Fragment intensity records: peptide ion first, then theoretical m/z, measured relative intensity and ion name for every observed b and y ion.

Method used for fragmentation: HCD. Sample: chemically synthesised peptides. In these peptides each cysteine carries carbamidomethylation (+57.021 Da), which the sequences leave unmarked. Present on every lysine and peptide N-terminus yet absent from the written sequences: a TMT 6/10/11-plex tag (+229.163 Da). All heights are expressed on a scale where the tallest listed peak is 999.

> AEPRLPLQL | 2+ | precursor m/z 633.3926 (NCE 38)
132.102	30	y1
260.160	150	y2
301.207	250	b1
342.206	370	b4^2
373.245	20	y3
398.748	110	b5^2
430.250	999	b2
447.274	90	b6^2
470.297	180	y4
503.816	150	b7^2
527.303	20	b3
567.845	460	b8^2
583.381	50	y5
683.404	50	b4
739.482	10	y6
796.488	20	b5
836.535	979	y7
965.578	80	y8
1006.625	50	b7

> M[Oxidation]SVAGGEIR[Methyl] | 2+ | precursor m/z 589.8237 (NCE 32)
189.135	290	y1
302.219	999	y2
377.206	80	b1
464.238	30	b2
545.304	50	y5
563.306	60	b3
616.341	90	y6
634.343	40	b4
691.365	20	b5
715.410	100	y7
748.386	20	b6
802.442	150	y8
877.429	320	b7
990.513	70	b8

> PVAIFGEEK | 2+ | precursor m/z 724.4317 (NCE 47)
327.223	100	b1
376.276	340	y1
426.291	849	b2
497.328	999	b3
505.318	170	y2
610.413	230	b4
634.361	50	y3
691.382	150	y4
757.481	40	b5
814.502	40	b6
838.451	150	y5
943.545	30	b7
951.535	40	y6
1022.572	40	y7
1121.640	10	y8

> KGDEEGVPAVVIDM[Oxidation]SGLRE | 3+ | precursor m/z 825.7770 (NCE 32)
294.218	10	b1^2
304.162	10	y2
380.242	350	b3^2
444.763	100	b4^2
474.267	50	y4
509.284	210	b5^2
537.795	899	b6^2
561.299	60	y5
587.329	999	b7^2
587.428	50	b1
635.856	90	b8^2
651.840	70	y12^2
671.374	340	b9^2
708.334	100	y6
720.909	220	b10^2
759.477	40	b3
770.443	110	b11^2
823.361	100	y7
884.498	50	b13^2
888.519	10	b4
936.445	100	y8
1017.562	40	b5
1035.514	100	y9
1074.583	130	b6
1134.582	40	y10
1173.652	220	b7
1205.620	40	y11
1302.672	130	y12

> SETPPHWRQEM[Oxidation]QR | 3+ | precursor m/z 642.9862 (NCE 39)
175.119	729	y1
303.178	120	y2
317.202	90	b1
439.732	120	b6^2
446.245	380	b2
532.772	20	b7^2
547.292	999	b3
610.822	190	b8^2
642.307	150	y9^2
644.345	50	b4
674.852	30	b9^2
739.373	140	b10^2
741.398	30	b5
878.457	90	b6
1064.536	50	b7

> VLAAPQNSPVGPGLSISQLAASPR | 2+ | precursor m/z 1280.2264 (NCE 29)
175.119	10	y1
272.172	90	y2
329.239	200	b1
359.204	70	y3
430.241	60	y4
442.323	240	b2
501.278	70	y5
513.360	450	b3
584.397	999	b4
614.362	30	y6
681.450	10	b5
742.421	20	y7
775.438	10	y16^2
809.508	70	b6
829.453	80	y8
923.551	120	b7
942.537	30	y9
988.532	250	y20^2
1010.583	260	b8
1024.050	80	y21^2
1029.569	90	y10
1059.569	10	y22^2
1107.636	10	b9
1116.111	20	y23^2
1142.653	20	y11
1199.674	20	y12
1206.704	150	b10
1263.726	90	b11
1296.727	150	y13
1353.749	270	y14
1417.800	10	b13
1452.817	30	y15
1530.884	40	b14
1549.870	340	y16
1617.916	20	b15
1636.902	110	y17
1731.000	20	b16
1750.945	60	y18
1879.003	20	y19
1946.091	10	b18
1976.056	549	y20